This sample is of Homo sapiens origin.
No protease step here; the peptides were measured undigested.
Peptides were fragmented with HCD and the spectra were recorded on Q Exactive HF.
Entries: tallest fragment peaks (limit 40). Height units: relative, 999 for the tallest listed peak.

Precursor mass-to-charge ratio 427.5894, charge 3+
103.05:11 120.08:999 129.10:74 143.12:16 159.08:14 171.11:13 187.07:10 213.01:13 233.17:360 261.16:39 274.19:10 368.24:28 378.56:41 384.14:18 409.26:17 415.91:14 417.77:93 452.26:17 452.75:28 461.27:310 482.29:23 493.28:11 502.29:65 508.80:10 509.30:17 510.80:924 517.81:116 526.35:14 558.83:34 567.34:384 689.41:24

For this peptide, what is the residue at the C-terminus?
Valine [V].

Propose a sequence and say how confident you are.
FLGEKYIRRV (99%)

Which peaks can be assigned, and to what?
120.08,Imm-F
510.80,y8++
567.34,y9++
233.17,a2
417.77,y6++
502.29,y8-NH3++
378.56,y9+++
261.16,b2
558.83,y9-NH3++
689.41,y5-NH3
482.29,y7++
409.26,y6-NH3++
143.12,LG-CO internal
526.35,y4-NH3
159.08,GE-CO internal
171.11,LG internal
187.07,GE internal
274.19,y2